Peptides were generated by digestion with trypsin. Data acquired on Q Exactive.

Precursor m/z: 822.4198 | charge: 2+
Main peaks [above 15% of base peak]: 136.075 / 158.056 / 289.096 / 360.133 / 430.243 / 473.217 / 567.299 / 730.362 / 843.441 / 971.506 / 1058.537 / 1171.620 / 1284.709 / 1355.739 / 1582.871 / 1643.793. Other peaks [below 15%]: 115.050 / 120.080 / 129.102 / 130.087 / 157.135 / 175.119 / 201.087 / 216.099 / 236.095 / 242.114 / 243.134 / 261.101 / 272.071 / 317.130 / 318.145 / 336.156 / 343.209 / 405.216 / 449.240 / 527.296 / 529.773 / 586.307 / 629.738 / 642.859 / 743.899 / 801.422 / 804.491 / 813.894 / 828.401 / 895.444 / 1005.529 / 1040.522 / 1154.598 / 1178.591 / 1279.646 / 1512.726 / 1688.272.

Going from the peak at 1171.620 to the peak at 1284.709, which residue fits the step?
Gap: 113.089 | Match: leucine or isoleucine (L/I) | Residue mass: 113.084

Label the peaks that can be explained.
ion	m/z
y1	175.12
y3	343.21
y4	430.24
y5	567.30
y6	730.36
y7	843.44
y8	971.51
y9	1058.54
y9++	529.77
y10	1171.62
y11	1284.71
y11++	642.86
y12	1355.74
y13++	743.90
b1	158.06
b2	289.10
b3	360.13
b4	473.22
b5	586.31
y9-H2O	1040.52
y10-NH3	1154.60
b2-NH3	272.07
a2	261.10
int SQ	216.10
int QLY	405.22
Imm-Y	136.08

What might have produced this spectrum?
{"[Carbamyl]-NMALLSQLYHSPAR": "highly likely"}

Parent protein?
ELAV-like protein 1 (Elavl1, B5DF91), residues 192 to 205.

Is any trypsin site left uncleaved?
No missed cleavages.

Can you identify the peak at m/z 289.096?
Identity of m/z 289.096: b2 - the first 2 residues (NM), charge 1+.

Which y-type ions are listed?
y1, y3, y4, y5, y6, y7, y8, y9, y10, y11, y12 and y13.